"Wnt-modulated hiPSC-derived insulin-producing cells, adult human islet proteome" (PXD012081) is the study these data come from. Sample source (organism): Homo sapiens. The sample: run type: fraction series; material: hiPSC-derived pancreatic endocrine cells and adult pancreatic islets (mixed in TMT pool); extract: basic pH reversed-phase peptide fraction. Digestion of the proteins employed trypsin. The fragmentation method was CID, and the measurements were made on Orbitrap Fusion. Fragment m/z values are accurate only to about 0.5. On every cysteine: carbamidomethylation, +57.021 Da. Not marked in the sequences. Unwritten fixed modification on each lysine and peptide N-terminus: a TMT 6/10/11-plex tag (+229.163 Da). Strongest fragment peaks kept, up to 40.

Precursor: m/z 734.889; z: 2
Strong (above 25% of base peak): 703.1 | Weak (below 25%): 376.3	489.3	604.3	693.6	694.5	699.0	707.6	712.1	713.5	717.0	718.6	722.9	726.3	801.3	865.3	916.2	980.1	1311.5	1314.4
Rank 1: SSAENM(ox)DLK
Assignment confidence: probable
Modifications: oxidation on M6 | Chemical formula: C55[13C]8H107N13[15N]2O22S | Theoretical neutral mass: 1467.7645 Da | Explained intensity: 9% | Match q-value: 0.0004 | Species: Homo sapiens | Residues whose order the peaks leave open: S1-D7, L8-K9
Marked peaks:
| m/z | ion |
|---|---|
| 489.3 | y2 |
| 980.1 | b7 |